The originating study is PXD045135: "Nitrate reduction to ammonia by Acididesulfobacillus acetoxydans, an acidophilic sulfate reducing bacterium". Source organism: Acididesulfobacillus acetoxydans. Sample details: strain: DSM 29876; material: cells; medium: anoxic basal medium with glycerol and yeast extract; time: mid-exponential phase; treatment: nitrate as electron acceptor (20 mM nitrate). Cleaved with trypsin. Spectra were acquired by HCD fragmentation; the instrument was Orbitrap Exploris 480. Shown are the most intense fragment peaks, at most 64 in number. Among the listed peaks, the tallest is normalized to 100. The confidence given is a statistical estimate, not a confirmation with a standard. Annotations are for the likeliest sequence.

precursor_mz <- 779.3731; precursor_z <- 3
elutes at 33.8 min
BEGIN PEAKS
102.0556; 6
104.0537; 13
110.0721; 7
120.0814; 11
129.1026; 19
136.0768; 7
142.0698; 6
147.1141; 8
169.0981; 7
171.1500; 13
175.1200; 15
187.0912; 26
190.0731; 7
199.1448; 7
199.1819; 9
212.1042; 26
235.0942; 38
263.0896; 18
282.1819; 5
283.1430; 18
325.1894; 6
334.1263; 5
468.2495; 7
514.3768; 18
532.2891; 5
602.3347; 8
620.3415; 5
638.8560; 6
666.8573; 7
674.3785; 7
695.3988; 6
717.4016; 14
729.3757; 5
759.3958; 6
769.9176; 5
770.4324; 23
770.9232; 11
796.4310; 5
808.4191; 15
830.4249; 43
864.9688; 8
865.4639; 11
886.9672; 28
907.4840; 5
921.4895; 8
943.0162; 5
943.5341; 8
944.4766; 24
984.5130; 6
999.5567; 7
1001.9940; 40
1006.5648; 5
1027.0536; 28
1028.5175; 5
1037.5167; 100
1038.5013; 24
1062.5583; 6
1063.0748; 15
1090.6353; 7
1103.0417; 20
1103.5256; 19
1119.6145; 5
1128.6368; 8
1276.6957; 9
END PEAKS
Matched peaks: y1 175.1200 | y4 514.3768 | y10^2 602.3347 | y11^2 666.8573 | y14^2 830.4249 | y15^2 886.9672 | y16^2 944.4766 | y17^2 1001.9940 | y18^2 1037.5167 | y19^2 1103.0417 | b2 263.0896 | b3 334.1263 | y18-18^2 1028.5175 | a2 235.0942 | E immonium 102.0556 | M immonium 104.0537
Top hit: MMADDLTPEESREAMDIIIR (almost certain, 99%)
Modifications: none
Precursor error: +5.0 ppm
Matched intensity: 44%
Bond coverage: 10 of 19
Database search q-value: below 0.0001
From protein: Mycofactocin maturase MftC (DEACI_2419, A0A8S0WYZ7)
Residues: 220-239
Species: Acididesulfobacillus acetoxydans
Order taken from the database: T7-E9, S11-D16